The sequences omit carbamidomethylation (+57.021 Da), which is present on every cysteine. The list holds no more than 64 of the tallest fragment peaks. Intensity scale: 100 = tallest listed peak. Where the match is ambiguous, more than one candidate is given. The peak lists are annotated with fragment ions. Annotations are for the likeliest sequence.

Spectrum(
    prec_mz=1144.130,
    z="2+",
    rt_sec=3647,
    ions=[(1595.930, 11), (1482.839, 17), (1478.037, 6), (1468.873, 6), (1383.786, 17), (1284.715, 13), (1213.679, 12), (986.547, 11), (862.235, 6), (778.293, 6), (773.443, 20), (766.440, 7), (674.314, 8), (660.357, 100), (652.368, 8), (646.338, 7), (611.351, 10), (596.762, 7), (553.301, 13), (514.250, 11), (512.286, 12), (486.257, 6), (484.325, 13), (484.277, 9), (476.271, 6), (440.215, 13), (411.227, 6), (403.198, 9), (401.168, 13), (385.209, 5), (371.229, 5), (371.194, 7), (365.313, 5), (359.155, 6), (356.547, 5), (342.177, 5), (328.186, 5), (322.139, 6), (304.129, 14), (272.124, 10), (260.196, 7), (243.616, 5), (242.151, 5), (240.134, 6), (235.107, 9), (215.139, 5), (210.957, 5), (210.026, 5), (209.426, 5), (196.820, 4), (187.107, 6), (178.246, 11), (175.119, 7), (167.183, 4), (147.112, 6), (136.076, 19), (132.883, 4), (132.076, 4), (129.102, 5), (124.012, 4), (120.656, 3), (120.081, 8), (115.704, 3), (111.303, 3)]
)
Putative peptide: no peptide assigned
Measured neutral mass: 2286.245 Da

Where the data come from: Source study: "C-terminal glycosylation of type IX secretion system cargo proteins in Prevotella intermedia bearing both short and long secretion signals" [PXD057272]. Species sampled: Prevotella intermedia ATCC 25611 = DSM 20706. Sample conditions: strain: ATCC 25611; medium: brain-heart infusion and tryptic soy broth with hemin, vitamin K and cysteine; time: 24 h growth. Peptides were produced with trypsin as the protease. Spectra from Orbitrap Fusion Lumos.